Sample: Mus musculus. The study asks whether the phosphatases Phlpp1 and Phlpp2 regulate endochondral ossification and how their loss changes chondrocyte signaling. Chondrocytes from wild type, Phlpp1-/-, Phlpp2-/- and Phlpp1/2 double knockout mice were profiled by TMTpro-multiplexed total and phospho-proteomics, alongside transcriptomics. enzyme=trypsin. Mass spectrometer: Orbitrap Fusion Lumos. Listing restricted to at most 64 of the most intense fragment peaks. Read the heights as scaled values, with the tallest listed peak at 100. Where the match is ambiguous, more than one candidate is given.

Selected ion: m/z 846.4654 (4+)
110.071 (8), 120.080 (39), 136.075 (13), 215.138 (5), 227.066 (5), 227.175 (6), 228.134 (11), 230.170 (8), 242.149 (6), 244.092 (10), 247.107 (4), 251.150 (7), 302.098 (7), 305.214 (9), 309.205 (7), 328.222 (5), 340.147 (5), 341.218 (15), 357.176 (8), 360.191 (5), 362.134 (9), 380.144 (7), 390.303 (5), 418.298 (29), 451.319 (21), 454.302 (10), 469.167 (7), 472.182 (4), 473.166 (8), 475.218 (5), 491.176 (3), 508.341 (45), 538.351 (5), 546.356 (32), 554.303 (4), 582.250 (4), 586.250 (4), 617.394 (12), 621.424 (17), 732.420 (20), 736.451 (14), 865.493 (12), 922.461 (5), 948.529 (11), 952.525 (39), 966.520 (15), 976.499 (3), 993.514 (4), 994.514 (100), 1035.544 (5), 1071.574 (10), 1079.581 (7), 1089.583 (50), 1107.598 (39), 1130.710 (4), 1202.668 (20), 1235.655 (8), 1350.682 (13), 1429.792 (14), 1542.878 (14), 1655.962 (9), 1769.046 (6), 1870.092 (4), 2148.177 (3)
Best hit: [+304.2071]-LQADDFLQDYTLLINILHSEDLGK[+304.2071]
Probability: 0.99
Monoisotopic mass: 3381.8317 Da
Bonds covered: 21 of 23
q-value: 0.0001
From protein: SUMO-activating enzyme subunit 2 (Uba2, Q9Z1F9)
Location: 515-538
Taxon: Mus musculus
Order not shown by the fragments: D5-F6, N15-I16
Fragment assignments: 451.319 y1, 508.341 y2, 621.424 y3, 736.451 y4, 865.493 y5, 952.525 y6, 1089.583 y7, 1202.668 y8, 1429.792 y10, 1542.878 y11, 1655.962 y12, 1769.046 y13, 1870.092 y14, 2148.177 y16, 418.298 b1, 546.356 b2, 617.394 b3, 732.420 b4, 994.514 b6, 1107.598 b7, 1235.655 b8, 1350.682 b9, 1071.574 y7-H2O, 976.499 b6-H2O, 390.303 a1, 966.520 a6, 215.138 internal-TL, 227.175 internal-LL, 228.134 internal-IN, 242.149 internal-LQ, 244.092 internal-QD, 251.150 internal-LH, 302.098 internal-ADD, 328.222 internal-TLL, 341.218 internal-LIN, 357.176 internal-LQD, 362.134 internal-DYT-H2O, 380.144 internal-DYT, 454.302 internal-LLIN, 469.167 internal-HSED, 110.071 immonium H, 120.080 immonium F, 136.075 immonium Y, 305.214 cleaved tag